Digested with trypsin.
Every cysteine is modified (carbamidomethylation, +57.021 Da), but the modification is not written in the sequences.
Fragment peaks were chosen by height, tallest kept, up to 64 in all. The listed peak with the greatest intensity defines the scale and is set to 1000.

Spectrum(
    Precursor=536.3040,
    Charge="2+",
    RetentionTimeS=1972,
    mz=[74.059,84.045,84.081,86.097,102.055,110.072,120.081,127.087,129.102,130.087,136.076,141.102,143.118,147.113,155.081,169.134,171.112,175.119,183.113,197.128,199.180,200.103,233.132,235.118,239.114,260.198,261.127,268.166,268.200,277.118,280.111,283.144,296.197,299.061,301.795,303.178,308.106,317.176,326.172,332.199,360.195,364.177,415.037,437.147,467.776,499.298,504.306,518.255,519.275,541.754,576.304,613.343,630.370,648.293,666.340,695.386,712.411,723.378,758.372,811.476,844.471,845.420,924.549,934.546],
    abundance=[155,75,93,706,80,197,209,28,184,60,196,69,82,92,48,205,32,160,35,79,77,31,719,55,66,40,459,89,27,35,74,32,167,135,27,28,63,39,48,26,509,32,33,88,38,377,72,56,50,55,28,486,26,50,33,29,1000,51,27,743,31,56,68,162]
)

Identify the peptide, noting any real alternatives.
  M[+15.9949]LVVNPVQR	0.99

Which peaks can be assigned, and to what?
y6 = 712.411, y7 = 811.476, a2 = 233.132, imm L/I = 86.097, b3 = 360.195, y5 = 613.343, b2 = 261.127, y4 = 499.298, b3-CH4SO = 296.197, y1 = 175.119, b2-CH4SO = 197.128, imm Q-NH3 = 84.045, precursor-CH4SO++ = 504.306, y6-NH3 = 695.386, y2 = 303.178, a3 = 332.199

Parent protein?
non-specific serine/threonine protein kinase (SMACR_03134, A0A8S9A0L4), residues 307 to 315.